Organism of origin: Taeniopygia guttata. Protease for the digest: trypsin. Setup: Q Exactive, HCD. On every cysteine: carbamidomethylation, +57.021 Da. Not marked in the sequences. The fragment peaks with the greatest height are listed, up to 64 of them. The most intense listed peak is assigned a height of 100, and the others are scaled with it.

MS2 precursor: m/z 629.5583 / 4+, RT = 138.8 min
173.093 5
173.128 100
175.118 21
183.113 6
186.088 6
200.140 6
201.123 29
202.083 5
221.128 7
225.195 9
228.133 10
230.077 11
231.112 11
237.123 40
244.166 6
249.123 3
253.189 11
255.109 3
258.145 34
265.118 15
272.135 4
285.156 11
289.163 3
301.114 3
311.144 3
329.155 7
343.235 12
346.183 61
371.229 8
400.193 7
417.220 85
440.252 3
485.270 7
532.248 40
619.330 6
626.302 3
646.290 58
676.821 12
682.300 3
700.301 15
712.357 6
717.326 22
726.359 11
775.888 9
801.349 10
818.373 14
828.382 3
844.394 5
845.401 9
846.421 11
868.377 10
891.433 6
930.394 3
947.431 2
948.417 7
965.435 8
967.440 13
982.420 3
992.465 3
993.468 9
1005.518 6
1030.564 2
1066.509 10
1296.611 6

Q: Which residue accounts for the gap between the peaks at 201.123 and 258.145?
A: The gap comes to 57.022. The residue that fits is glycine (G), residue mass 57.021.

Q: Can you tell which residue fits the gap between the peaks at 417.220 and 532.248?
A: With a residue mass of 115.027, aspartate (D) matches the gap of 115.028.

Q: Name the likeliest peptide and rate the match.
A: SLGLNPFYHHADVVFTANDAGNR (very high, 99%)

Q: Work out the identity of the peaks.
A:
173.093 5 int TA
173.128 100 a2
175.118 21 y1
183.113 6 b2-H2O
186.088 6 int AN
200.140 6 int LN-CO
201.123 29 b2
202.083 5 int ND-CO
221.128 7 int FT-CO
225.195 9 unknown
228.133 10 int LN
230.077 11 int ND
231.112 11 int FT-H2O
237.123 40 unknown
244.166 6 unknown
249.123 3 int FT
253.189 11 unknown
255.109 3 unknown
258.145 34 b3
265.118 15 unknown
272.135 4 y2-NH3
285.156 11 int GLN
289.163 3 y2
301.114 3 int AND
311.144 3 unknown
329.155 7 y3-NH3
343.235 12 a4
346.183 61 y3
371.229 8 b4
400.193 7 y4-NH3
417.220 85 y4
440.252 3 unknown
485.270 7 b5
532.248 40 y5
619.330 6 unknown
626.302 3 unknown
646.290 58 y6
676.821 12 b12^2+
682.300 3 unknown
700.301 15 y7-NH3
712.357 6 b7-NH3
717.326 22 y7
726.359 11 b13^2+
775.888 9 b14^2+
801.349 10 y8-NH3
818.373 14 y8
828.382 3 unknown
844.394 5 unknown
845.401 9 unknown
846.421 11 unknown
868.377 10 unknown
891.433 6 b16-NH3^2+
930.394 3 unknown
947.431 2 y9-H2O
948.417 7 y9-NH3
965.435 8 y9
967.440 13 y17^2+
982.420 3 unknown
992.465 3 unknown
993.468 9 unknown
1005.518 6 unknown
1030.564 2 unknown
1066.509 10 unknown
1296.611 6 unknown

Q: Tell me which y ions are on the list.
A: y1, y2, y3, y4, y5, y6, y7, y8, y9 and y17.

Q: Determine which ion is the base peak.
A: That peak, m/z 173.128, is a2: the first 2 residues (SL), charge 1+, minus CO.

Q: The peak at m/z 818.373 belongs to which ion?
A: The signal at m/z 818.373 corresponds to y8, namely the last 8 residues (TANDAGNR), charge 1+.

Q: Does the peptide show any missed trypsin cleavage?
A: The peptide contains none.